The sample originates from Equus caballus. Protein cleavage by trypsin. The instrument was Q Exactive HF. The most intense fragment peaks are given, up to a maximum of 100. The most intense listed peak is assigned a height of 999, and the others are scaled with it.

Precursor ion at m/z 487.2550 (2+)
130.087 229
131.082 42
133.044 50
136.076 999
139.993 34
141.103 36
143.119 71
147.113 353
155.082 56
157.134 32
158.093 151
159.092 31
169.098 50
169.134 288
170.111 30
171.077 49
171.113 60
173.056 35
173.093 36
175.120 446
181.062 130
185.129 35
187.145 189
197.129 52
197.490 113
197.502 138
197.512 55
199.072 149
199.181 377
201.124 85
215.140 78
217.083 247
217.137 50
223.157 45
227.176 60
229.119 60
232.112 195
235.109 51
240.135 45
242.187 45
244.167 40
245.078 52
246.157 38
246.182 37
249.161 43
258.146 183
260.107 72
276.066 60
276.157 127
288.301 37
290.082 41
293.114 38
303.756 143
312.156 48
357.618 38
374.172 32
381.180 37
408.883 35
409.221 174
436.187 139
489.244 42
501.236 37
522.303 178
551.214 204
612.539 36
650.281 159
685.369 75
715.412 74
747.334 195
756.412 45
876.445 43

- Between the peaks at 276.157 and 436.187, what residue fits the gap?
  They sit 160.030 apart, and that matches cysteine (C) with carbamidomethylation (residue mass 160.031).

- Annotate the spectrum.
  y1 +K 147.113
y2 +E 276.157
y3 +C[Carbamidomethyl] 436.187
y4 +D 551.214
y5 +V 650.281
y6 +P 747.334
y6²⁺ 374.172
b2 +LL 227.176
y1-NH3 130.087
y2-H2O 258.146
a2 199.181
internal PVD 312.156
C(cam) immonium 133.044

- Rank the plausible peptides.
  LLPVDC[Carbamidomethyl]EK
Match confidence: 99%

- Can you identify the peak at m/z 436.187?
  The signal at m/z 436.187 is annotated y3: the last 3 residues (CEK), charge 1+.

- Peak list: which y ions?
  y1, y2, y3, y4, y5 and y6.